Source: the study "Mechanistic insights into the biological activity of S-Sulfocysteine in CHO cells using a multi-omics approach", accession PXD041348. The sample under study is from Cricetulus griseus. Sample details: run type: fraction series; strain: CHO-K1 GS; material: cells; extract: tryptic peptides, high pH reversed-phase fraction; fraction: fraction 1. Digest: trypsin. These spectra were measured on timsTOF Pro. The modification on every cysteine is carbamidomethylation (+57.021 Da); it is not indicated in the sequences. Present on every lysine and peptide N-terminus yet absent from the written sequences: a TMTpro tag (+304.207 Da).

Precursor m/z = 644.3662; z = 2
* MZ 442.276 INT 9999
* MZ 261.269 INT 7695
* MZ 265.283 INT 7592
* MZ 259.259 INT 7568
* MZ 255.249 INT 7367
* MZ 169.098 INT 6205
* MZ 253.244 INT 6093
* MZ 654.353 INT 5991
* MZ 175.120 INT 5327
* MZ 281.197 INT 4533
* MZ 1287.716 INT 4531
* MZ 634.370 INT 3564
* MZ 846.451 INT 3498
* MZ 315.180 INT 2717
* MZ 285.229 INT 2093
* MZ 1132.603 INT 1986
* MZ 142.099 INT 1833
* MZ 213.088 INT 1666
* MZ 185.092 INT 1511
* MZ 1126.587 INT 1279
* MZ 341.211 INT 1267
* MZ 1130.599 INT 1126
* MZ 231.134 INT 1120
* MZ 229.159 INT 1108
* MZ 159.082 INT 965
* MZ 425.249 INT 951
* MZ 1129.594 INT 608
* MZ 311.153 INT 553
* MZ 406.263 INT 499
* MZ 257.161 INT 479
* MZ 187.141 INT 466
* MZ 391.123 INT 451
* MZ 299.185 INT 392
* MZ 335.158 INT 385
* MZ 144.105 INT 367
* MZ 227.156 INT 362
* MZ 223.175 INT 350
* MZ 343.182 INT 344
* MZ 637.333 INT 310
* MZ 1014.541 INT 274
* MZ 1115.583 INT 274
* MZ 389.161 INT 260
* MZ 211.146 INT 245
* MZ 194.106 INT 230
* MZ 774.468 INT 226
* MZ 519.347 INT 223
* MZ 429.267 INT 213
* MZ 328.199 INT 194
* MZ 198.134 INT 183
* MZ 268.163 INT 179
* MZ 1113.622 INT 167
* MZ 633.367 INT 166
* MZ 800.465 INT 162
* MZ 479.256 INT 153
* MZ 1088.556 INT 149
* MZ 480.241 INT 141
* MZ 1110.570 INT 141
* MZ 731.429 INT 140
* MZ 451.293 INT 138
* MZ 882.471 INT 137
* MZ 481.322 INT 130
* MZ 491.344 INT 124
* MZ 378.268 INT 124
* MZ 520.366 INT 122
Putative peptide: TLDPDPAVR
Confidence: confident
Alternative assignments: none
Modified residues: only the fixed ones
Explained intensity: 29%
Backbone bonds with an ion: 7 of 8
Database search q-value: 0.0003
Species: Cricetulus griseus
Observed mass: 1286.718 Da
Marked peaks:
* MZ 442.276 INT 9999 [y4]
* MZ 261.269 INT 7695 [?]
* MZ 265.283 INT 7592 [?]
* MZ 259.259 INT 7568 [?]
* MZ 255.249 INT 7367 [?]
* MZ 169.098 INT 6205 [?]
* MZ 253.244 INT 6093 [?]
* MZ 654.353 INT 5991 [y6]
* MZ 175.120 INT 5327 [y1]
* MZ 281.197 INT 4533 [?]
* MZ 1287.716 INT 4531 [?]
* MZ 634.370 INT 3564 [b3]
* MZ 846.451 INT 3498 [b5]
* MZ 315.180 INT 2717 [?]
* MZ 285.229 INT 2093 [?]
* MZ 1132.603 INT 1986 [?]
* MZ 142.099 INT 1833 [?]
* MZ 213.088 INT 1666 [?]
* MZ 185.092 INT 1511 [?]
* MZ 1126.587 INT 1279 [?]
* MZ 341.211 INT 1267 [?]
* MZ 1130.599 INT 1126 [?]
* MZ 231.134 INT 1120 [?]
* MZ 229.159 INT 1108 [?]
* MZ 159.082 INT 965 [?]
* MZ 425.249 INT 951 [y4-NH3]
* MZ 1129.594 INT 608 [?]
* MZ 311.153 INT 553 [?]
* MZ 406.263 INT 499 [b1]
* MZ 257.161 INT 479 [y2-NH3]
* MZ 187.141 INT 466 [?]
* MZ 391.123 INT 451 [?]
* MZ 299.185 INT 392 [?]
* MZ 335.158 INT 385 [?]
* MZ 144.105 INT 367 [?]
* MZ 227.156 INT 362 [?]
* MZ 223.175 INT 350 [?]
* MZ 343.182 INT 344 [?]
* MZ 637.333 INT 310 [y6-NH3]
* MZ 1014.541 INT 274 [b7]
* MZ 1115.583 INT 274 [?]
* MZ 389.161 INT 260 [?]
* MZ 211.146 INT 245 [?]
* MZ 194.106 INT 230 [?]
* MZ 774.468 INT 226 [?]
* MZ 519.347 INT 223 [b2]
* MZ 429.267 INT 213 [?]
* MZ 328.199 INT 194 [y3-NH3]
* MZ 198.134 INT 183 [?]
* MZ 268.163 INT 179 [?]
* MZ 1113.622 INT 167 [b8]
* MZ 633.367 INT 166 [?]
* MZ 800.465 INT 162 [?]
* MZ 479.256 INT 153 [?]
* MZ 1088.556 INT 149 [?]
* MZ 480.241 INT 141 [?]
* MZ 1110.570 INT 141 [?]
* MZ 731.429 INT 140 [b4]
* MZ 451.293 INT 138 [?]
* MZ 882.471 INT 137 [y8]
* MZ 481.322 INT 130 [?]
* MZ 491.344 INT 124 [a2]
* MZ 378.268 INT 124 [a1]
* MZ 520.366 INT 122 [?]